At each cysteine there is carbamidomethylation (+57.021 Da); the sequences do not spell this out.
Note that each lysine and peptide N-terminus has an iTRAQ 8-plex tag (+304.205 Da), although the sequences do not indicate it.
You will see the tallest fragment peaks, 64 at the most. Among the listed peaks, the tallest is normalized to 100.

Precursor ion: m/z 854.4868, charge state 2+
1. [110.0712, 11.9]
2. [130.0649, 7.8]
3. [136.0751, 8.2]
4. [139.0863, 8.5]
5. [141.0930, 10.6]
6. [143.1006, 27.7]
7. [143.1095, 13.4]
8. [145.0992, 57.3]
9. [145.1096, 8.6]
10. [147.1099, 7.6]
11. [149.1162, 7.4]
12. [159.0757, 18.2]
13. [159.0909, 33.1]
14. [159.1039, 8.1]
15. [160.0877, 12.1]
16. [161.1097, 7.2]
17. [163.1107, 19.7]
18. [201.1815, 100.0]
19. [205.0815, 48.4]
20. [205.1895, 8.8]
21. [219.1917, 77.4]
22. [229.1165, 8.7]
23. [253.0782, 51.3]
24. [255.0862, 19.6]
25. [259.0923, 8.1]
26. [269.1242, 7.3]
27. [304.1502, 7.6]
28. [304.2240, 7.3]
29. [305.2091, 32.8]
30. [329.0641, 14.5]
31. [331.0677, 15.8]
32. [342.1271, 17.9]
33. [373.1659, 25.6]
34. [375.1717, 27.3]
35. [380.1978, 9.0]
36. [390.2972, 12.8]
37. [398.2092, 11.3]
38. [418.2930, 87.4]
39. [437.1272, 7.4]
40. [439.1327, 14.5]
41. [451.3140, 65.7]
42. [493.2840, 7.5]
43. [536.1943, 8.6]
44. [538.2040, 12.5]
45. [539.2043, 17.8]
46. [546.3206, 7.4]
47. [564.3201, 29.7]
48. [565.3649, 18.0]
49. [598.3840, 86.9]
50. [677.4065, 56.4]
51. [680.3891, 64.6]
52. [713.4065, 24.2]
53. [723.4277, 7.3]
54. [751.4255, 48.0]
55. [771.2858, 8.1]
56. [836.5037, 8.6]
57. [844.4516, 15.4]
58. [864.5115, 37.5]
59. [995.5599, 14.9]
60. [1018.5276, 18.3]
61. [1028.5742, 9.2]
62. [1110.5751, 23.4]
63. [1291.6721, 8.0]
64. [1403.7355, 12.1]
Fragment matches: 305.2091 cleaved tag | 390.2972 a1 | 418.2930 b1 | 451.3140 y1 | 565.3649 b2 | 598.3840 y2 | 680.3891 b3 | 713.4065 y3 | 723.4277 a4 | 751.4255 b4 | 844.4516 y4 | 864.5115 b5 | 995.5599 b6 | 1028.5742 y6 | 1110.5751 b7
Putative IDs:
  LFDAIMN(deam)FK [99%]
PTMs: deamidation on N7
Molecular formula: C66[13C]14H126N16[15N]2O20S
Explained intensity: 37%
Precursor neutral mass: 1706.959 Da
Residues whose order the peaks leave open: none

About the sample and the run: Sample from Penaeus vannamei. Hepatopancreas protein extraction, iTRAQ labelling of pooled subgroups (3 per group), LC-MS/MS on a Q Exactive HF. Experimental condition: material: hepatopancreas; treatment: white spot syndrome virus infection; time: 12 h post infection. The protease here was trypsin. The mass spectrometer was Q Exactive HF.